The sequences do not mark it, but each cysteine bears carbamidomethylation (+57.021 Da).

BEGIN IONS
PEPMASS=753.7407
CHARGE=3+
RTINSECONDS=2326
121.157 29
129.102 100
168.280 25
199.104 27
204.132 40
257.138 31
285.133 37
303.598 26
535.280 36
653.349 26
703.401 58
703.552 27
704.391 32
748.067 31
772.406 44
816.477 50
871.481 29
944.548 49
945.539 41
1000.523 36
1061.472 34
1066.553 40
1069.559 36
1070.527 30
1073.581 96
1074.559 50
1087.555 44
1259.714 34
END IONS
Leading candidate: KSGPTVTTVESVEQLEELKGK
Confidence: good
Elemental formula: C97H167N25O36
Mass error: -0.1 ppm
Explained intensity: 64%
Protein match: Protein disulfide-isomerase 1 (pdi-1, Q17967)
Position in protein: 128-148
Organism: Caenorhabditis elegans
Neutral mass: 2258.200 Da
Order not fixed by the main ion series: K1-T8, E16-K19, G20-K21
Fragment annotation: 204.132: y2 | 703.401: y6 | 816.477: y7 | 944.548: y8 | 1073.581: y9 | 772.406: b8 | 871.481: b9 | 1000.523: b10 | 1087.555: b11 | 129.102: y1-H2O | 199.104: b2-NH3 | 653.349: b7-H2O | 1069.559: b11-H2O | 1070.527: b11-NH3 | 535.280: b11-H2O²⁺ | 748.067: p-NH3³⁺

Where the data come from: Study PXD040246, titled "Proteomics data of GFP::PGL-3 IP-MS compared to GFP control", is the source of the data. Material from Caenorhabditis elegans was analysed. Sample details: material: embryos; treatment: heat stress (26 °C); extract: GFP-Trap immunoprecipitation. The proteins had been digested by trypsin. MS/MS on Orbitrap Exploris 480, fragmentation by HCD.